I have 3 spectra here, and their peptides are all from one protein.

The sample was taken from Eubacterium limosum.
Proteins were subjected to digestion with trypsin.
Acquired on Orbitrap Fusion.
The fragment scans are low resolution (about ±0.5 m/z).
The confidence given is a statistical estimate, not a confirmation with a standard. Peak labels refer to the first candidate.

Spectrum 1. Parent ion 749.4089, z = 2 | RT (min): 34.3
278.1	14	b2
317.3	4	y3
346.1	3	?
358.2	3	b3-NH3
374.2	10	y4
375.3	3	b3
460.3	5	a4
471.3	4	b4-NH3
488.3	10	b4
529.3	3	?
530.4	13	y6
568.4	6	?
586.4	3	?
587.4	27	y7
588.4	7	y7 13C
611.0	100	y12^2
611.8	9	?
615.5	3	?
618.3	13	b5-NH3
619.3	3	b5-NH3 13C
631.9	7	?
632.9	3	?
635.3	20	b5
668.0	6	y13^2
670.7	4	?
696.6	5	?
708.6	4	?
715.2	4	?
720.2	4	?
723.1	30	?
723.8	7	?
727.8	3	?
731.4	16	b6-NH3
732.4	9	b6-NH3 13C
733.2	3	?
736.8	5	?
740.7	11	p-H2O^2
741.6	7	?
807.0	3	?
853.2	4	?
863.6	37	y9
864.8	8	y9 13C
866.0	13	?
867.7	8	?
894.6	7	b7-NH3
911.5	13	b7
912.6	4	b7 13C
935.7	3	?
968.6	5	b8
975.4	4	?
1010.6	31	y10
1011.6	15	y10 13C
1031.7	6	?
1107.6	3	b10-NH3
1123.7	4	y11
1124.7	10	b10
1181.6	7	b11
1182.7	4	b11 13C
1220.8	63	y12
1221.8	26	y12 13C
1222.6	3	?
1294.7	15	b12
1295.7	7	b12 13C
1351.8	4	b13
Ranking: {"YNPLFIYGGVGLGK": "almost certain, 99%"}

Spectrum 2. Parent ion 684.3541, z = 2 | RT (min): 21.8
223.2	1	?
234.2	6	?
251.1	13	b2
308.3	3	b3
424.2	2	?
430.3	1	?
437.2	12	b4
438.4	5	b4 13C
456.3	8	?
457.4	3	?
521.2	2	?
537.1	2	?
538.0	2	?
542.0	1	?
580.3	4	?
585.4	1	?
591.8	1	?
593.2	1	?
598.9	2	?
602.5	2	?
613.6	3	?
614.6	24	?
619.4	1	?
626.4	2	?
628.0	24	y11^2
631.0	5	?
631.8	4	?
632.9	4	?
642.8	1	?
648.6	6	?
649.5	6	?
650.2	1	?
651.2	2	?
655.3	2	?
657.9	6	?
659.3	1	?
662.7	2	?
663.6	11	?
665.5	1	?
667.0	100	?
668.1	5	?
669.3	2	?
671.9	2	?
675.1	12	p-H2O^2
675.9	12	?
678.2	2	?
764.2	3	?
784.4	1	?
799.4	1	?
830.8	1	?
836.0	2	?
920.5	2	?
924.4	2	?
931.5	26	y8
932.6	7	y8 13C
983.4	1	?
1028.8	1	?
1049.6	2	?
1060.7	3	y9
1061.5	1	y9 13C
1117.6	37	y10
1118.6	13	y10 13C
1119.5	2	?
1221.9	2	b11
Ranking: {"LHGEPIC(cam)LETAK": "almost certain, 99%"}

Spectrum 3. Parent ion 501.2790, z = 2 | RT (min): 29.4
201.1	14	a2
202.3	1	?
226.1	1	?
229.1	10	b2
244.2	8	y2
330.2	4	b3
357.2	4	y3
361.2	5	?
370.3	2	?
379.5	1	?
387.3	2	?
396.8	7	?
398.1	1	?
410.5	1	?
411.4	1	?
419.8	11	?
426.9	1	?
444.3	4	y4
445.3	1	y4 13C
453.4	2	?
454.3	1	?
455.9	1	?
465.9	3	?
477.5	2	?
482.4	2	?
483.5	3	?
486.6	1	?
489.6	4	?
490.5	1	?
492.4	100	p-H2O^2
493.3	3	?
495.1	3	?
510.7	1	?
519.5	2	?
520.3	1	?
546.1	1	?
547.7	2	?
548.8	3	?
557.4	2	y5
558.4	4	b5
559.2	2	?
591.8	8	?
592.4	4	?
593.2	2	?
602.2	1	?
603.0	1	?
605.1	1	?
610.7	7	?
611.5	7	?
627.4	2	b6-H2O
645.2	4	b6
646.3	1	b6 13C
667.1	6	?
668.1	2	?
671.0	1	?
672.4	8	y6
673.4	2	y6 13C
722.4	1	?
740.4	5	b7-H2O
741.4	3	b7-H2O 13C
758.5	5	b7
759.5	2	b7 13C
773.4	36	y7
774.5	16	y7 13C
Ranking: {"DLTDLSLPK": "almost certain, 99%"}

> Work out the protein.
Chromosomal replication initiator protein DnaA (dnaA, A0ABT5UTZ1).

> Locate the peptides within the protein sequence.
YNPLFIYGGVGLGK (145-158), LHGEPICLETAK (329-340), DLTDLSLPK (397-405).

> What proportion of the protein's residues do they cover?
The coverage comes to 35 of 449 residues, or 8%.